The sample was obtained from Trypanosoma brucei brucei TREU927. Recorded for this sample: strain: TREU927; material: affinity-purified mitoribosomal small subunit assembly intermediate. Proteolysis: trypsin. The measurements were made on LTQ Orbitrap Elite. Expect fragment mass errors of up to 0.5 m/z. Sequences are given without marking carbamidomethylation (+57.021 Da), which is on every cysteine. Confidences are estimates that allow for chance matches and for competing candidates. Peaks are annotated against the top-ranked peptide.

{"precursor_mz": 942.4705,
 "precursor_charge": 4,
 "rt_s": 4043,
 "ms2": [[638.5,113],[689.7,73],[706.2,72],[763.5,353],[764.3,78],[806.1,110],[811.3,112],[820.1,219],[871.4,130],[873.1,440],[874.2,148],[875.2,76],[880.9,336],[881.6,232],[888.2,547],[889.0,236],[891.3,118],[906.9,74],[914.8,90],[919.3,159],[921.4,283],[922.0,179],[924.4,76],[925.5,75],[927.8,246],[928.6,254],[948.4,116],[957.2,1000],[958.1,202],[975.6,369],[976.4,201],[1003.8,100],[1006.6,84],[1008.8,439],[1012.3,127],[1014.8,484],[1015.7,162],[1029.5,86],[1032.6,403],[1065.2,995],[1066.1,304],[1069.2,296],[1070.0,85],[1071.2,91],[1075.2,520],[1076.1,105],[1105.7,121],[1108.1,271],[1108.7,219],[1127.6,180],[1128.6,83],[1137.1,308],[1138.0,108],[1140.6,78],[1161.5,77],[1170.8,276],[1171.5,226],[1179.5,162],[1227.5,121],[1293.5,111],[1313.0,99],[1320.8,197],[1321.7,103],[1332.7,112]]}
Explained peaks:
  638.5 y18 3+
  873.1 y16 2+
  888.2 y25 3+
  921.4 y26 3+
  957.2 y18 2+
  975.6 y27 3+
  1006.6 b10
  1008.8 y28 3+
  1012.3 b20 2+
  1014.8 y19 2+
  1032.6 y29 3+
  1065.2 y20 2+
  1075.2 y30 3+
  1105.7 b11
  1137.1 y32 3+
  1140.6 y10
  1179.5 y22 2+
  1227.5 y11
Hits:
#1 GSITSVQAVYVPADDITDPAPATTFSHLDATTVLDR + a sodium ion in place of a proton (+21.982 Da) (site open) (prob. 0.40)